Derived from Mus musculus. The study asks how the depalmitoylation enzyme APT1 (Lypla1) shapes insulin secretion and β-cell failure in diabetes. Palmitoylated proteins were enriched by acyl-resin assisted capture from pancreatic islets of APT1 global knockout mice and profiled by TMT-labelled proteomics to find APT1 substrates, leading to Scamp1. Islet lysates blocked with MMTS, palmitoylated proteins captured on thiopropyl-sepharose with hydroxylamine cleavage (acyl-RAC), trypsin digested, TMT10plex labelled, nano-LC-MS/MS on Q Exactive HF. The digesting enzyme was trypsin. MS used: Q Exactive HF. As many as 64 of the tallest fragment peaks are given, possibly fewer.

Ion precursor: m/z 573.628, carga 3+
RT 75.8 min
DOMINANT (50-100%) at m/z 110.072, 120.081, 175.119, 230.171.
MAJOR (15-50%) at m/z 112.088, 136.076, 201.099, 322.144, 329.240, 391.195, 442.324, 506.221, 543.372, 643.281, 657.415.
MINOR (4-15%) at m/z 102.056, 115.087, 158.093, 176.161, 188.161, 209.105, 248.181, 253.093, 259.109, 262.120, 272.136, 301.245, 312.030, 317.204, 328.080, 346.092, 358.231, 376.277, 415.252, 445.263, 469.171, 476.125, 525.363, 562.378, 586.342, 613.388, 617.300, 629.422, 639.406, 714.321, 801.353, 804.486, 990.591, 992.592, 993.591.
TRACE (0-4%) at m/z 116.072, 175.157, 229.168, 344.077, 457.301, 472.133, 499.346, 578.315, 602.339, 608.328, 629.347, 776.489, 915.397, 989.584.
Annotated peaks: immonium H 110.072; immonium R-NH3 112.088; immonium F 120.081; y1-NH3 158.093; y1 175.119; int(AH) 209.105; whole tag 230.171; int(HD) 253.093; int(NF) 262.120; y2-H2O 272.136; a1 301.245; y5^2 322.144; b1 329.240; y3 391.195; b2 442.324; int(HDTD) 469.171; y4 506.221; b3-H2O 525.363; b3 543.372; a4 629.422; b4-H2O 639.406; y5 643.281; b4 657.415; y6 714.321; a5 776.489; y7 801.353; b5 804.486; y8 915.397
Rank 1: [TMT6plex]-VITNFNSAHDTDR (99%)
Modified residues: a TMT 6/10/11-plex tag on the N-terminus | Molecular formula: C70[13C]4H116N21[15N]O25 | Calculated monoisotopic mass: 1717.8587 Da | Matched intensity: 71% | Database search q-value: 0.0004 | Source protein: Protein-glutamine gamma-glutamyltransferase E (Tgm3, Q08189)